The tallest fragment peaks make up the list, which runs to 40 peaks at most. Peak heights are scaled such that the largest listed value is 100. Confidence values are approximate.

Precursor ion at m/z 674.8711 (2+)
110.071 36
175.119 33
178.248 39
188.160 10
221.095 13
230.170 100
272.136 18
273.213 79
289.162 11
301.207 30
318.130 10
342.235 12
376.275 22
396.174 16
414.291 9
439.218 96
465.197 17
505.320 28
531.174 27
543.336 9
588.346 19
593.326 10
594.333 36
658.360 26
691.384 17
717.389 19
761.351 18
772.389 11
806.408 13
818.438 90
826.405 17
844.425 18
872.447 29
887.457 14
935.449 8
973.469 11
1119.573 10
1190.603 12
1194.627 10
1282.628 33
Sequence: (tmt)-ALEDADEK(tmt)
Confidence in the match: 0.99
Close rivals: none in contention
Mods: a TMT 6/10/11-plex tag on the N-terminus and a TMT 6/10/11-plex tag on K8; Chemical formula: C52[13C]8H99N11[15N]2O21; Theoretical neutral mass: 1347.7288 Da; Precursor error: -0.8 ppm; Share of listed intensity explained: 37%; Species: Homo sapiens; Neutral mass: 1347.728 Da; Order not fixed by the main ion series: A5-D6
Fragment ions: whole tag (230.170), a1 (273.213), b1 (301.207), y1 (376.275), b2 (414.291), y2 (505.320), b3 (543.336), b4 (658.360), y4 (691.384), y5 (806.408), b6-H2O (826.405), b6 (844.425), y6 (935.449), b7 (973.469)

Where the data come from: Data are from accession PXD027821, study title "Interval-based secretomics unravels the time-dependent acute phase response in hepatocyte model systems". Taxon: Homo sapiens. The study measures time-resolved protein secretion of the hepatocyte cell lines HepG2 and HepaRG after acute-phase stimulation with IL1b or IL6, using short serum-free collection windows over several days. It also tests ADAM and matrix metalloprotease inhibitors, such as TAPI-0, for their effect on cell surface shedding. Samples were multiplexed with TMT labels. Sample conditions: material: secretome (cell culture supernatant). Protease: trypsin. Measured on Q Exactive.